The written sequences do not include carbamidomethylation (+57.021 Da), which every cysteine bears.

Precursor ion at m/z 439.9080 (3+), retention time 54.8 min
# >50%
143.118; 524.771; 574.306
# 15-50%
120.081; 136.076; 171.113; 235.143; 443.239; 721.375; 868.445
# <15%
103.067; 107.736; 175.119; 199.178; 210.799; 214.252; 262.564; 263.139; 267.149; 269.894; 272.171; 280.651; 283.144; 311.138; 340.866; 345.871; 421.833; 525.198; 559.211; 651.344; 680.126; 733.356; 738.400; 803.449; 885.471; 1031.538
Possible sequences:
#1 GIVYFFYRPR [99%]
Modified residues: none
Chemical formula: C66H92N16O13
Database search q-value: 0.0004
Protein: BTB domain transcription factor (ASPBRDRAFT_178093, A0A1L9UKB6)
Precursor neutral mass: 1316.702 Da
Ion assignments:
  120.081 immonium F
  136.076 immonium Y
  143.118 a2
  171.113 b2
  175.119 y1
  235.143 VY-CO internal
  263.139 VY internal
  272.171 y2
  283.144 YF-CO internal
  311.138 YF internal
  443.239 y6++
  524.771 y7++
  574.306 y8++
  721.375 y5-NH3
  738.400 y5
  868.445 y6-NH3
  885.471 y6

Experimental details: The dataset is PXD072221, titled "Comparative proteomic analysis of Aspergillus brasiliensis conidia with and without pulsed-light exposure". Species sampled: Aspergillus brasiliensis CBS 101740. Recorded for this sample: strain: CBS 101740; material: conidia; treatment: pulsed light; dose: 1.24 J/cm2. The protein sample was treated with trypsin for digestion. The spectra were recorded on Q Exactive HF.